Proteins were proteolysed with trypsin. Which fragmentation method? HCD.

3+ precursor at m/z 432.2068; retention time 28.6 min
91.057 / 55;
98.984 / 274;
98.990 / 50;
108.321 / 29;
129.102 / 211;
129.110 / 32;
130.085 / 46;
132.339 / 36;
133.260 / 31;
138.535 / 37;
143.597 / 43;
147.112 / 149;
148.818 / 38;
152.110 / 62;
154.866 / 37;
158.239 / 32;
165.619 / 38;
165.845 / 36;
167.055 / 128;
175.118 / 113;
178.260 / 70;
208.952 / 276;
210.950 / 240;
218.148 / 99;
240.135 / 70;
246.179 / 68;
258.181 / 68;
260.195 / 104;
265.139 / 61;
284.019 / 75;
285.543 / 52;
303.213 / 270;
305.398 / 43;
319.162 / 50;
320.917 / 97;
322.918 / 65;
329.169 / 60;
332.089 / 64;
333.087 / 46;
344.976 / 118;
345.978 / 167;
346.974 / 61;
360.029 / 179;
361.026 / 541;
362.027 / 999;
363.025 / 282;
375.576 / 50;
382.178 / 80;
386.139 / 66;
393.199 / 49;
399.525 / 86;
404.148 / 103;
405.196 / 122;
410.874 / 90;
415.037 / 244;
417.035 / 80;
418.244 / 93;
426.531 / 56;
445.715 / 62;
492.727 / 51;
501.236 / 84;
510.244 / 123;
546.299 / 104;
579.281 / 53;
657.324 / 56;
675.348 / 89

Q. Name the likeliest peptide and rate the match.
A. M(+15.99)KESQEQDKR
Assignment confidence: 0.99
Competing matches: nothing close

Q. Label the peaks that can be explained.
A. 143.597 y2-NH3++; 152.110 y2++; 175.118 y1+; 265.139 y4-NH3++; 303.213 y2+; 329.169 y5-H2O++; 393.199 y6-H2O++; 410.874 p-CH4SO+++; 418.244 y3+; 426.531 p-NH3+++; 445.715 y7++; 501.236 y8-H2O++; 510.244 y8++; 546.299 y4+; 657.324 y5-H2O+; 675.348 y5+

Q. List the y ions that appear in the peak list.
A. y1, y2, y3, y4, y5, y7 and y8.

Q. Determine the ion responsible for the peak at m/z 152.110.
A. The m/z 152.110 peak is y2++, meaning the last 2 residues (KR), charge 2+.

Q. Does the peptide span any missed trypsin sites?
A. The peptide has 2, after K2 and K9.

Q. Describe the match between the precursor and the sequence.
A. The mass error is +0.2 ppm, as the calculated m/z is 432.2067.